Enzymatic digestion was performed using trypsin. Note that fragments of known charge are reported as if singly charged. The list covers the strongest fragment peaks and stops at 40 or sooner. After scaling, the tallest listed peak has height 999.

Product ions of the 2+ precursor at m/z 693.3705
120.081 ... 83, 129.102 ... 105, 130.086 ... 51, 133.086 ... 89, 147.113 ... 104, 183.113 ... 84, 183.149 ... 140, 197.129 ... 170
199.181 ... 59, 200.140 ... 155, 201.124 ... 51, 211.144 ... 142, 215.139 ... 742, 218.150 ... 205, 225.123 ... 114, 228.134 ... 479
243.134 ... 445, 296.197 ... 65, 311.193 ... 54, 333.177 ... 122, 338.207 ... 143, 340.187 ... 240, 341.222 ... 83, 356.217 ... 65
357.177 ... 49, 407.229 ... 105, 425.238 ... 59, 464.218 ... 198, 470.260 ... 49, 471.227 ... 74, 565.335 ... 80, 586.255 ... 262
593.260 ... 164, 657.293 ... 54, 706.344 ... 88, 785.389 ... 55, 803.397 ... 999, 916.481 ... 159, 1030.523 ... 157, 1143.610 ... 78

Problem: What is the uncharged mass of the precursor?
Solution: Evaluating 2 × (m/z − 1.00728) gives 1384.726 Da.

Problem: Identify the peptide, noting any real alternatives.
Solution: ELLNLPLEMDAK, probability 99%

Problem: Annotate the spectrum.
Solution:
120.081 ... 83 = unknown, 129.102 ... 105 = y1-H2O+, 130.086 ... 51 = y1-NH3+, 133.086 ... 89 = unknown, 147.113 ... 104 = y1+, 183.113 ... 84 = unknown, 183.149 ... 140 = int. LP-CO, 197.129 ... 170 = unknown
199.181 ... 59 = unknown, 200.140 ... 155 = y2-H2O+, 201.124 ... 51 = y2-NH3+, 211.144 ... 142 = int. LP, 215.139 ... 742 = a2+, 218.150 ... 205 = y2+, 225.123 ... 114 = b2-H2O+, 228.134 ... 479 = int. LN
243.134 ... 445 = b2+, 296.197 ... 65 = unknown, 311.193 ... 54 = unknown, 333.177 ... 122 = y3+, 338.207 ... 143 = b3-H2O+, 340.187 ... 240 = int. PLE, 341.222 ... 83 = unknown, 356.217 ... 65 = b3+
357.177 ... 49 = unknown, 407.229 ... 105 = unknown, 425.238 ... 59 = unknown, 464.218 ... 198 = y4+, 470.260 ... 49 = b4+, 471.227 ... 74 = int. PLEM, 565.335 ... 80 = b5-H2O+, 586.255 ... 262 = int. PLEMD
593.260 ... 164 = y5+, 657.293 ... 54 = int. PLEMDA, 706.344 ... 88 = y6+, 785.389 ... 55 = y7-H2O+, 803.397 ... 999 = y7+, 916.481 ... 159 = y8+, 1030.523 ... 157 = y9+, 1143.610 ... 78 = y10+

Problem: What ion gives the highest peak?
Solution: m/z 803.397 is y7+: the last 7 residues (PLEMDAK), charge 1+.

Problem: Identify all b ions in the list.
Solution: b2, b3 and b4.

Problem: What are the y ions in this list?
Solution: y1, y2, y3, y4, y5, y6, y7, y8, y9 and y10.